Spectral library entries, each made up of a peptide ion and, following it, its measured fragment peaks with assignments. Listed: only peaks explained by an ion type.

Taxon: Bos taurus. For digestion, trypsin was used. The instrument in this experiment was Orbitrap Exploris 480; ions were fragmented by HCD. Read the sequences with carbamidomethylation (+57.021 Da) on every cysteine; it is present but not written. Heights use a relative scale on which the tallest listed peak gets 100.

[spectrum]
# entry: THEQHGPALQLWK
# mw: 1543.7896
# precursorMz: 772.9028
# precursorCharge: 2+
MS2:
110.071[38] <imm H>
129.102[41] <y1-H2O>
130.086[28] <y1-NH3>
147.113[43] <y1>
159.092[58] <imm W>
195.087[26] <internal HG>
214.155[25] <internal LQ-CO>
239.114[78] <b2>
242.150[13] <internal LQ>
316.167[13] <y2-NH3>
333.192[57] <y2>
368.157[37] <b3>
429.696[18] <b8^2>
446.276[20] <y3>
486.238[26] <b9^2>
496.215[28] <b4>
550.267[100] <b10^2>
605.278[17] <a5>
606.810[31] <b11^2>
633.273[22] <b5>
690.294[20] <b6>
722.377[16] <y12^2>
764.391[19] <parent-NH3^2>
855.509[20] <y7>
858.383[21] <b8>
912.531[50] <y8>
971.470[33] <b9>
1049.591[39] <y9>
1099.529[57] <b10>
1160.618[17] <y10-NH3>
1212.615[43] <b11>
1306.690[25] <y11>
Reliability: 99%